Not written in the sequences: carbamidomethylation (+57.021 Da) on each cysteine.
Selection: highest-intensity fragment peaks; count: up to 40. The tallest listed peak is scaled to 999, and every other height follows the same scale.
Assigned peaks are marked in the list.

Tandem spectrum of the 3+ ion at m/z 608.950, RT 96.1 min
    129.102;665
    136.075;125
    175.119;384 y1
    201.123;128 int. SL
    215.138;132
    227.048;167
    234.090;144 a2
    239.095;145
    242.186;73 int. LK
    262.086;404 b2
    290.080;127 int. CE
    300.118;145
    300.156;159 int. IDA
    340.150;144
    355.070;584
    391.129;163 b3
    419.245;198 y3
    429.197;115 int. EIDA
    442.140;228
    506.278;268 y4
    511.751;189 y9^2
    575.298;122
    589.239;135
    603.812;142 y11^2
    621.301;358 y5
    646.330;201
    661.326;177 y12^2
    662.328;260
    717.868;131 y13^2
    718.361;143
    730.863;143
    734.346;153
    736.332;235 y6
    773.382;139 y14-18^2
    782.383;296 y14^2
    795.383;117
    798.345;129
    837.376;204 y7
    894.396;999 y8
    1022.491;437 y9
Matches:
- TCEIDALKGTN(+0.98)DSLMR (confidence 90%)
Elemental formula: C73H125N21O29S2; Calculated monoisotopic mass: 1823.8393 Da; Share of listed intensity explained: 59%; Bond coverage: 12 of 15; Protein match: Desmin (DES, P17661); Protein positions: 332-347; Precursor neutral mass: 1823.828 Da; Order not shown by the fragments: T1-C2, A6-L7, L14-M15

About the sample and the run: Sample source (organism): Homo sapiens. Recorded for this sample: material: saphenous vein tissue; clinical group: varicose vein; extract: 4 M guanidine hydrochloride extract. The fragmentation method was HCD.